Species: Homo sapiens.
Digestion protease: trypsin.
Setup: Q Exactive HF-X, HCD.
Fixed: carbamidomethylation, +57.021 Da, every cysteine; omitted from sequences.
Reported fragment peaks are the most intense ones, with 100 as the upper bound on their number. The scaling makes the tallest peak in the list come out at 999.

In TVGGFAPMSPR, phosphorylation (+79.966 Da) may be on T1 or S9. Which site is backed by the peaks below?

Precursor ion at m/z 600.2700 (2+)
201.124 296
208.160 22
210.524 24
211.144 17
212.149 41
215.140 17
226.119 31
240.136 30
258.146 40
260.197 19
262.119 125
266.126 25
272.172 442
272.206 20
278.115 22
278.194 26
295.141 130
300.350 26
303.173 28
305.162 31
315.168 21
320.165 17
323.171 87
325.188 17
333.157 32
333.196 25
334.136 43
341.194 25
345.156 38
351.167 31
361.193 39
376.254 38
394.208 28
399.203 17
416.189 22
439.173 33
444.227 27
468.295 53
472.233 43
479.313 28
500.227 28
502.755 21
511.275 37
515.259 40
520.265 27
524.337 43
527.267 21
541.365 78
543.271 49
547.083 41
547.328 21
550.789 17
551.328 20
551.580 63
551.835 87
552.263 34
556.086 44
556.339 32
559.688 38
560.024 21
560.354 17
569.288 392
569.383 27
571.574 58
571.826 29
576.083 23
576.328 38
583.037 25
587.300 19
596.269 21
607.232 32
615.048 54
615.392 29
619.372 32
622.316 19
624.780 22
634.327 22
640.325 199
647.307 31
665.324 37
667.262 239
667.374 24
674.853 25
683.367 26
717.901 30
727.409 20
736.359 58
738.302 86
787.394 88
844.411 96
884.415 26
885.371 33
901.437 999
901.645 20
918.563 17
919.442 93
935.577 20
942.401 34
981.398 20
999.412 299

Placement on S9 fits b2 at 201.124, y5 at 667.262 and y9 at 999.412; placement on T1 does not. The modification is assigned to S9: TVGGFAPMS(+79.97)PR.

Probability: 99%
Assignments: b2 at 201.12 | b3-H2O at 240.14 | b3 at 258.15 | internal GGF at 262.12 | y2 at 272.17 | b4 at 315.17 | internal GGFA at 333.16 | y5++ at 334.14 | y3-H3PO4 at 341.19 | y3 at 439.17 | b5-H2O at 444.23 | y4-H3PO4 at 472.23 | b6-H2O at 515.26 | y5-H3PO4 at 569.29 | y6-H3PO4 at 640.33 | y5 at 667.26 | y6 at 738.30 | y7-H3PO4 at 787.39 | y8-H3PO4 at 844.41 | y7 at 885.37 | y9-H3PO4 at 901.44 | y8 at 942.40 | y9-H2O at 981.40 | y9 at 999.41